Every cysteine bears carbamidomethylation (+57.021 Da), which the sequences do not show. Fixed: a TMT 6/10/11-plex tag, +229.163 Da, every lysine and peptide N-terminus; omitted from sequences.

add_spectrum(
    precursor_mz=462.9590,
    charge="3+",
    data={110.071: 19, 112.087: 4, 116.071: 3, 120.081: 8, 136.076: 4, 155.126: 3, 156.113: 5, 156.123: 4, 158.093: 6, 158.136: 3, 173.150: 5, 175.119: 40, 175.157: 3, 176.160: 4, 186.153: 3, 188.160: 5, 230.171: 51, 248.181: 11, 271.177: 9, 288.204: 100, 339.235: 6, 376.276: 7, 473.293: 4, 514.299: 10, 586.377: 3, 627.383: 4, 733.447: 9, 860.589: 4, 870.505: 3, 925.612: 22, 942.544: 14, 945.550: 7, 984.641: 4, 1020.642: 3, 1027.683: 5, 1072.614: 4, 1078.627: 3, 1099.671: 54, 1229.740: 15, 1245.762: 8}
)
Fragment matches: y1 +R = 175.119, y2 +I = 288.204, y6 = 1020.642, b2 +HF = 514.299, b3 +I = 627.383, b4 +K = 984.641, b5 +D = 1099.671, y1-17 = 158.093, y2-17 = 271.177, a1 = 339.235, internal KD = 473.293, internal IKD = 586.377, internal FIKD = 733.447, immonium H = 110.071, immonium R-17 = 112.087, immonium F = 120.081, whole tag = 230.171
Match: HFIKDIR (confidence 0.99)
Modifications: only the fixed ones
Monoisotopic mass: 1385.8549 Da
Mass error: +0.2 ppm
Cleavages seen: 6 of 6
Measured neutral mass: 1385.855 Da

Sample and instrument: The sample was obtained from Homo sapiens. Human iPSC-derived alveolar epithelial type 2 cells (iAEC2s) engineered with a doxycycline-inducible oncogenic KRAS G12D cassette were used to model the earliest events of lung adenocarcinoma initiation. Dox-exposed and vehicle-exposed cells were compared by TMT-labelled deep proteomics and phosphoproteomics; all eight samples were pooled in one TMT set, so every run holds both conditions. The sample: strain: iPSC line with NKX2-1 GFP and SFTPC tdTomato reporters; material: iPSC-derived alveolar epithelial type 2 cells; genotype: doxycycline-inducible KRAS G12D in AAVS1; extract: whole proteome; tmt mix: doxycycline vs vehicle. The sample was digested using trypsin. Mass spectrometer: Q Exactive HF-X. The peak lists were processed by MaxQuant, which moves fragments of known charge to their 1+ m/z.